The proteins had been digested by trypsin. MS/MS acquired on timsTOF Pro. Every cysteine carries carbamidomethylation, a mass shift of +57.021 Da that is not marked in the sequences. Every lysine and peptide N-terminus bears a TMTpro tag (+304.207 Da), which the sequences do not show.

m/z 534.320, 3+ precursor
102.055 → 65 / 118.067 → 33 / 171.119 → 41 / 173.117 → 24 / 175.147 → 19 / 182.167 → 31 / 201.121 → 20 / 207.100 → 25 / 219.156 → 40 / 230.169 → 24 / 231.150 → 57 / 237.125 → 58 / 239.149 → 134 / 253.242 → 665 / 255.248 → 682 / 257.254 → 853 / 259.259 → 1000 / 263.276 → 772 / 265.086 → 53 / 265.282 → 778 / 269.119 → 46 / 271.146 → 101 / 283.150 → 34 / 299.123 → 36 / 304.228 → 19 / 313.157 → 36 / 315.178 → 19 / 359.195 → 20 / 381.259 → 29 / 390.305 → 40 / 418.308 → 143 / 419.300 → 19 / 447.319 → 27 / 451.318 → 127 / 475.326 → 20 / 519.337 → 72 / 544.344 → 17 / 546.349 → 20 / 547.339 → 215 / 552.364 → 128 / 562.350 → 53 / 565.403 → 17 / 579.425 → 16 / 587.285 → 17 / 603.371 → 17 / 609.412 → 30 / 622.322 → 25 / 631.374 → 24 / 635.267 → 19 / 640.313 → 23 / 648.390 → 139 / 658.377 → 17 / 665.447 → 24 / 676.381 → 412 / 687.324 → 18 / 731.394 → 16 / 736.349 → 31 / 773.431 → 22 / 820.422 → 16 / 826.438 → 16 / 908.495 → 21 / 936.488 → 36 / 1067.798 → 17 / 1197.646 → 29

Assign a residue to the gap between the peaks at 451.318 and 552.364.
That is a gap of 101.046, so it matches threonine (T) (residue mass 101.048).

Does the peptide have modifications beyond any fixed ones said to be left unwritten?
No, none to report.

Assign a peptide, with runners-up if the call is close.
{"LEEPYLTK": 0.99}

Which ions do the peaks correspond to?
102.055: E immonium, 390.305: a(1), 451.318: y(1), 519.337: a(2), 547.339: b(2), 552.364: y(2), 648.390: a(3), 658.377: b(3)-H2O, 665.447: y(3), 676.381: b(3), 773.431: b(4), 908.495: a(5), 936.488: b(5)